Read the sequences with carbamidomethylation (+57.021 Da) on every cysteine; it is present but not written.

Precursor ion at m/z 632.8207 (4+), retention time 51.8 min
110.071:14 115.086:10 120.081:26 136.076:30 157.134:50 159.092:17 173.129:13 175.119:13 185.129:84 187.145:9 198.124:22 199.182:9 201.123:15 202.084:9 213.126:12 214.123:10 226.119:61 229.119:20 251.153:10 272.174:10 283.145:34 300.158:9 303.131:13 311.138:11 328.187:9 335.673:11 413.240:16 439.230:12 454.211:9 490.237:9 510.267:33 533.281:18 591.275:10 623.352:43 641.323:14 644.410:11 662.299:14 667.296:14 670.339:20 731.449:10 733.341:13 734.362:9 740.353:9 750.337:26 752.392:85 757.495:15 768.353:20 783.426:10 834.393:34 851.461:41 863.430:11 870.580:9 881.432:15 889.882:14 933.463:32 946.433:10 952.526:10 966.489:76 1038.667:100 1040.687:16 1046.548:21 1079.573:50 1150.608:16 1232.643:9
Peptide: IHQCGATLISNTWLVTAAHCFK
Confidence: 0.99
Other candidates: none close
Modifications: only the fixed ones
Precursor mass error: +2.9 ppm
Intensity explained: 22%
Bonds covered: 12 of 21
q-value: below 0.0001
Source protein: Transmembrane protease serine (TMPRSS11A, E1BQ07)
Protein positions: 209-230
Neutral mass: 2527.254 Da
Stretches of unproven order: I1-H2, Q3-A6, I9-T12, C20-K22
Identified fragments: 110.07 imm. H, 120.08 imm. F, 159.09 imm. W, 251.15 b2, 303.13 int. SNT, 454.21 y3, 591.28 y4, 662.30 y5, 667.30 b6, 733.34 y6, 740.35 a7, 750.34 b7-H2O, 768.35 b7, 834.39 y7, 863.43 b8-H2O, 881.43 b8, 933.46 y8, 1046.55 y9, 1232.64 y10
Another precursor seems to contribute: LALDVEIATYR (2+), giving 175.12 y1, 185.13 b2, 413.24 b4, 439.23 y3, 510.27 y4, 623.35 y5, 752.39 y6, 851.46 y7, 966.49 y8, 1079.57 y9, 1150.61 y10

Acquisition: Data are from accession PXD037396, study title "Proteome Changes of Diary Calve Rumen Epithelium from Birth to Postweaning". Taxonomy: Bos taurus. Enzyme: trypsin. Fragment spectra were generated by HCD and measured on Q Exactive HF.